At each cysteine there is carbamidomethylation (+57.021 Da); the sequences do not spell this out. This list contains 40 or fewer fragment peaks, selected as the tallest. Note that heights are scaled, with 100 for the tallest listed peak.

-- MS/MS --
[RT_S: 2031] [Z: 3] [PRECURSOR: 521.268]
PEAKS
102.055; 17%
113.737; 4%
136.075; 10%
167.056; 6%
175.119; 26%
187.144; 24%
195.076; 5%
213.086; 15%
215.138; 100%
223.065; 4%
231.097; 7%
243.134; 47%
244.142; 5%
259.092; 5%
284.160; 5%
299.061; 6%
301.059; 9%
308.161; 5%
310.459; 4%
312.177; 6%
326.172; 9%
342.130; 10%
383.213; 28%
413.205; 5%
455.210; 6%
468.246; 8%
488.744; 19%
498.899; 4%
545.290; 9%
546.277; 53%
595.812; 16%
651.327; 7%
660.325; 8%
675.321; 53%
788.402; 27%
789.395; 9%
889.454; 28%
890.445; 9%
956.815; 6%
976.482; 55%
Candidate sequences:
1. LEETLSTLEYAHR, probability 99%
Share of listed intensity explained: 80%
Backbone bonds with an ion: 11 of 12
Protein: Kinesin-like protein KIF11 (KIF11, P52732)
Position in protein: 343-355
Species: Homo sapiens
Measured neutral mass: 1560.782 Da
Order not shown by the fragments: L1-E2
Fragment annotation:
- a2, 215.138
- y8, 976.482
- y5, 675.321
- y4, 546.277
- b2, 243.134
- y7, 889.454
- y3, 383.213
- y6, 788.402
- y1, 175.119
- y8^2, 488.744
- E immonium, 102.055
- y10^2, 595.812
- int ET-H2O, 213.086
- Y immonium, 136.075
- y9^2, 545.290
- y11^2, 660.325
- int ET, 231.097
- y11-H2O^2, 651.327
- y2, 312.177
- b4-H2O, 455.210
- int EE, 259.092

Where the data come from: Source organism: Homo sapiens. Sample conditions: strain: HEK293; material: cells; extract: anti-FLAG immunoprecipitate. Fragmentation mode: HCD.